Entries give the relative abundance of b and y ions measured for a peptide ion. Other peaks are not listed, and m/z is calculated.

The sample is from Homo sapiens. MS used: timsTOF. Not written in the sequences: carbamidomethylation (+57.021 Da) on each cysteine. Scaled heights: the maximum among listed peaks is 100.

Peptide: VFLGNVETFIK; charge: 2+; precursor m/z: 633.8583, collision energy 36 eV
mz: 247.144 rel_int: 34 label: b_2
mz: 407.265 rel_int: 73 label: y_3
mz: 417.250 rel_int: 43 label: b_4
mz: 508.313 rel_int: 29 label: y_4
mz: 531.293 rel_int: 57 label: b_5
mz: 630.361 rel_int: 23 label: b_6
mz: 637.356 rel_int: 81 label: y_5
mz: 736.424 rel_int: 81 label: y_6
mz: 759.404 rel_int: 57 label: b_7
mz: 850.467 rel_int: 100 label: y_7
mz: 907.488 rel_int: 99 label: y_8
mz: 1020.572 rel_int: 58 label: y_9
mz: 1120.604 rel_int: 14 label: b_10
mz: 1167.641 rel_int: 35 label: y_10

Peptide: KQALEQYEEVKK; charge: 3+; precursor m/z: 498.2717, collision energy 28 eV
mz: 275.208 rel_int: 33 label: y_2
mz: 328.198 rel_int: 53 label: b_3
mz: 398.216 rel_int: 32 label: y_6 2+
mz: 441.282 rel_int: 32 label: b_4
mz: 503.319 rel_int: 26 label: y_4
mz: 570.325 rel_int: 38 label: b_5
mz: 618.827 rel_int: 29 label: y_10 2+
mz: 632.361 rel_int: 38 label: y_5
mz: 673.851 rel_int: 29 label: b_11 2+
mz: 698.383 rel_int: 32 label: b_6
mz: 795.425 rel_int: 100 label: y_6
mz: 861.446 rel_int: 7 label: b_7
mz: 923.483 rel_int: 32 label: y_7
mz: 1052.526 rel_int: 18 label: y_8
mz: 1119.532 rel_int: 20 label: b_9
mz: 1165.610 rel_int: 4 label: y_9

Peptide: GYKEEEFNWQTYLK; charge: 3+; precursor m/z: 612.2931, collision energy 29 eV
mz: 349.187 rel_int: 51 label: b_3
mz: 478.230 rel_int: 100 label: b_4
mz: 524.308 rel_int: 43 label: y_4
mz: 592.256 rel_int: 69 label: b_9 2+
mz: 607.272 rel_int: 64 label: b_5
mz: 652.366 rel_int: 94 label: y_5
mz: 679.325 rel_int: 8 label: y_10 2+
mz: 736.315 rel_int: 99 label: b_6
mz: 838.446 rel_int: 69 label: y_6
mz: 883.383 rel_int: 40 label: b_7
mz: 952.489 rel_int: 30 label: y_7
mz: 997.426 rel_int: 50 label: b_8

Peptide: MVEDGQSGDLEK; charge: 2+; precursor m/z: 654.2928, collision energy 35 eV
mz: 475.186 rel_int: 95 label: b_4
mz: 561.288 rel_int: 29 label: y_5
mz: 648.320 rel_int: 100 label: y_6
mz: 833.400 rel_int: 11 label: y_8
mz: 948.427 rel_int: 65 label: y_9
mz: 1077.469 rel_int: 55 label: y_10

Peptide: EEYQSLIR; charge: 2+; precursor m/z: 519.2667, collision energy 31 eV
mz: 288.203 rel_int: 52 label: y_2
mz: 401.287 rel_int: 44 label: y_3
mz: 488.319 rel_int: 97 label: y_4
mz: 550.214 rel_int: 38 label: b_4
mz: 616.378 rel_int: 84 label: y_5
mz: 779.441 rel_int: 100 label: y_6
mz: 863.415 rel_int: 61 label: b_7

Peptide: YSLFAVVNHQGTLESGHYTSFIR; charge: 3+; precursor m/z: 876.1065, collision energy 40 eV
mz: 364.187 rel_int: 23 label: b_3
mz: 462.240 rel_int: 48 label: y_7 2+
mz: 490.751 rel_int: 55 label: y_8 2+
mz: 511.255 rel_int: 100 label: b_4
mz: 522.303 rel_int: 33 label: y_4
mz: 534.267 rel_int: 62 label: y_9 2+
mz: 582.292 rel_int: 27 label: b_5
mz: 598.788 rel_int: 48 label: y_10 2+
mz: 623.351 rel_int: 22 label: y_5
mz: 659.333 rel_int: 53 label: b_12 2+
mz: 681.361 rel_int: 58 label: b_6
mz: 705.854 rel_int: 46 label: y_12 2+
mz: 734.365 rel_int: 70 label: y_13 2+
mz: 780.429 rel_int: 38 label: b_7
mz: 786.414 rel_int: 45 label: y_6
mz: 798.394 rel_int: 77 label: y_14 2+
mz: 866.924 rel_int: 45 label: y_15 2+
mz: 920.952 rel_int: 40 label: b_17 2+
mz: 923.473 rel_int: 7 label: y_7
mz: 923.945 rel_int: 81 label: y_16 2+
mz: 973.479 rel_int: 36 label: y_17 2+
mz: 980.495 rel_int: 38 label: y_8
mz: 1002.484 rel_int: 47 label: b_18 2+
mz: 1023.014 rel_int: 91 label: y_18 2+
mz: 1058.532 rel_int: 83 label: y_19 2+
mz: 1067.527 rel_int: 23 label: y_9
mz: 1096.524 rel_int: 76 label: b_20 2+
mz: 1132.066 rel_int: 55 label: y_20 2+
mz: 1188.608 rel_int: 39 label: y_21 2+
mz: 1196.569 rel_int: 78 label: y_10
mz: 1232.124 rel_int: 43 label: y_22 2+

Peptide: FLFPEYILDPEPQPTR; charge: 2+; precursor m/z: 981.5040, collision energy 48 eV
mz: 261.160 rel_int: 34 label: b_2
mz: 373.219 rel_int: 35 label: y_3
mz: 408.228 rel_int: 53 label: b_3
mz: 598.331 rel_int: 47 label: y_5
mz: 634.324 rel_int: 44 label: b_5
mz: 727.373 rel_int: 36 label: y_6
mz: 797.387 rel_int: 33 label: b_6
mz: 824.426 rel_int: 100 label: y_7
mz: 910.471 rel_int: 20 label: b_7
mz: 939.453 rel_int: 46 label: y_8
mz: 1052.537 rel_int: 30 label: y_9
mz: 1138.582 rel_int: 11 label: b_9
mz: 1165.621 rel_int: 9 label: y_10
mz: 1328.684 rel_int: 24 label: y_11
mz: 1364.677 rel_int: 5 label: b_11
mz: 1461.730 rel_int: 5 label: b_12
mz: 1554.780 rel_int: 10 label: y_13

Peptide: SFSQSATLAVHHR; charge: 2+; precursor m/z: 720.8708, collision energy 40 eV
mz: 312.178 rel_int: 52 label: y_2
mz: 322.140 rel_int: 100 label: b_3
mz: 449.237 rel_int: 89 label: y_3
mz: 450.198 rel_int: 45 label: b_4
mz: 548.305 rel_int: 66 label: y_4
mz: 608.267 rel_int: 57 label: b_6
mz: 619.342 rel_int: 71 label: y_5
mz: 732.426 rel_int: 84 label: y_6
mz: 833.474 rel_int: 39 label: y_7
mz: 893.436 rel_int: 99 label: b_9
mz: 904.511 rel_int: 74 label: y_8
mz: 991.543 rel_int: 78 label: y_9
mz: 992.505 rel_int: 11 label: b_10
mz: 1119.602 rel_int: 57 label: y_10
mz: 1129.564 rel_int: 78 label: b_11
mz: 1206.634 rel_int: 24 label: y_11

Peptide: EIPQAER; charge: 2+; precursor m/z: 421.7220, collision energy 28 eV
mz: 304.162 rel_int: 24 label: y_2
mz: 340.187 rel_int: 12 label: b_3
mz: 375.199 rel_int: 21 label: y_3
mz: 468.245 rel_int: 14 label: b_4
mz: 503.257 rel_int: 100 label: y_4
mz: 539.282 rel_int: 10 label: b_5
mz: 713.394 rel_int: 10 label: y_6

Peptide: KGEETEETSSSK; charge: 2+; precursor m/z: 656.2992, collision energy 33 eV
mz: 321.177 rel_int: 80 label: y_3
mz: 408.209 rel_int: 40 label: y_4
mz: 674.299 rel_int: 100 label: b_6
mz: 868.389 rel_int: 37 label: y_8
mz: 904.389 rel_int: 51 label: b_8
mz: 1078.453 rel_int: 32 label: b_10
mz: 1183.496 rel_int: 28 label: y_11

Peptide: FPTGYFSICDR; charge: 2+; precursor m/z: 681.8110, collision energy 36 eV
mz: 290.146 rel_int: 46 label: y_2
mz: 403.198 rel_int: 35 label: b_4
mz: 450.177 rel_int: 66 label: y_3
mz: 566.261 rel_int: 11 label: b_5
mz: 650.293 rel_int: 77 label: y_5
mz: 713.329 rel_int: 82 label: b_6
mz: 797.361 rel_int: 100 label: y_6
mz: 1017.446 rel_int: 81 label: y_8
mz: 1118.494 rel_int: 54 label: y_9
mz: 1188.503 rel_int: 27 label: b_10
mz: 1215.546 rel_int: 41 label: y_10